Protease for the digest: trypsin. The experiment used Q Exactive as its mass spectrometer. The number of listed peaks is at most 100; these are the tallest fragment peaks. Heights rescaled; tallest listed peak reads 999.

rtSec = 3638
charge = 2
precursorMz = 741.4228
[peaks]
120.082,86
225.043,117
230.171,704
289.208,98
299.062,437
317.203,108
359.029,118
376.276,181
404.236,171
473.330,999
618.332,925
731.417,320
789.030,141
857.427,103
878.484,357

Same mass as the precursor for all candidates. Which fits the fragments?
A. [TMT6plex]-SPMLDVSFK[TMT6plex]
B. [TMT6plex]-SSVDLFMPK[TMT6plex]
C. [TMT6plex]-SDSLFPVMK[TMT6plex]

Candidate B. Matched b and y ions: 2 for A, 7 for B and 2 for C.

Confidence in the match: 99%
Assignments: immonium F (120.082); intact tag (230.171); a1 (289.208); b1 (317.203); y1 (376.276); b2 (404.236); y2 (473.330); b4 (618.332); b5 (731.417); b6 (878.484)